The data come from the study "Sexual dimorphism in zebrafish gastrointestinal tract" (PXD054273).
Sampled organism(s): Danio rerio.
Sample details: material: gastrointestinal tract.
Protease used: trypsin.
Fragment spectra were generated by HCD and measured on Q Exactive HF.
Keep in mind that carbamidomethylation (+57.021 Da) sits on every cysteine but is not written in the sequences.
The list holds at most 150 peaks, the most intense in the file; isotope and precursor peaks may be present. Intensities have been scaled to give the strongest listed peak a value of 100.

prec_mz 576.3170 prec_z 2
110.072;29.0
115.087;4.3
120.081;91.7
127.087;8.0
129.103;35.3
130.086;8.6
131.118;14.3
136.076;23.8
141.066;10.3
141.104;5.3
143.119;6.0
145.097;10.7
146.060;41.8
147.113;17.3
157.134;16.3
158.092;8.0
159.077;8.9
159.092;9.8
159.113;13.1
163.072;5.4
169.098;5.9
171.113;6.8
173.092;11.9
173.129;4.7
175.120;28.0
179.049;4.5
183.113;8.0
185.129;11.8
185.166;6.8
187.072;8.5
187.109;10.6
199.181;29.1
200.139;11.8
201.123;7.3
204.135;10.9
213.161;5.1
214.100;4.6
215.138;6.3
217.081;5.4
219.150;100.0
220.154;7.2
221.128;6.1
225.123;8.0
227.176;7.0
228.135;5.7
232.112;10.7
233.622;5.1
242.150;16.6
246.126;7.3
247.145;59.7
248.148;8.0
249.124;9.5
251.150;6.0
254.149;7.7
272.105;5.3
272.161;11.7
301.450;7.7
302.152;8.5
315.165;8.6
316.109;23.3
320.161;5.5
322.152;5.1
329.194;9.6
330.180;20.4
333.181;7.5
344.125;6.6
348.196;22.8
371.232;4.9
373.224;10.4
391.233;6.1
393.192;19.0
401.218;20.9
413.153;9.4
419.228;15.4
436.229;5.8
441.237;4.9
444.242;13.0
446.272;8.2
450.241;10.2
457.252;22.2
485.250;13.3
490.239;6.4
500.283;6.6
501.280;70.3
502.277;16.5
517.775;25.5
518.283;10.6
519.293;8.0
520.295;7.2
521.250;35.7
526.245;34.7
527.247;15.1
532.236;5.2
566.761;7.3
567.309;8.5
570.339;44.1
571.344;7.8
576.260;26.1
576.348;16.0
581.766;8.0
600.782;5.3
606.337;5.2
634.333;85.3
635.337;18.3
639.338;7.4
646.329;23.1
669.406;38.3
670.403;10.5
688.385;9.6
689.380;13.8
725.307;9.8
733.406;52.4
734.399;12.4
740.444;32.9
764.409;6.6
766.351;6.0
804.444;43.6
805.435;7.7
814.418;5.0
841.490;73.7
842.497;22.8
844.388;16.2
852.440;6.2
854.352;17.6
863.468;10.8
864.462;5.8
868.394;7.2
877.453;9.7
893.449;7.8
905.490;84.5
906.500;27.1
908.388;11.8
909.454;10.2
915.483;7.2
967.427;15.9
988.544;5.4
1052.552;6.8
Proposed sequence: VFTAVLQAM[Oxidation]R
Match confidence: near certain
Elemental formula: C51H86N14O14S | Intensity explained: 50% | Bond coverage: 9 of 9 | Protein match: Reticulon (rtn4b, Q4G5V0) | Protein's organism: Danio rerio | Observed mass: 1150.619 Da
Fragment matches:
175.12 y1
322.15 y2
393.19 y3
521.25 y4
634.33 y5
733.41 y6
804.44 y7
905.49 y8
1052.55 y9
247.15 b2
348.20 b3
419.23 b4
158.09 y1-NH3
329.19 y3-CH4SO
457.25 y4-CH4SO
570.34 y5-CH4SO
669.41 y6-CH4SO
740.44 y7-CH4SO
841.49 y8-CH4SO
444.24 y8-H2O++
517.78 y9-H2O++
330.18 b3-H2O
401.22 b4-H2O
500.28 b5-H2O
219.15 a2
391.23 a4
567.31 p-H2O++
254.15 internal-TAV-H2O
272.16 internal-TAV
302.15 internal-FTA-H2O
320.16 internal-FTA
120.08 imm(F)
220.15 a2 M+1
248.15 b2 M+1
571.34 y5-CH4SO M+1
635.34 y5 M+1
842.50 y8-CH4SO M+1
906.50 y8 M+1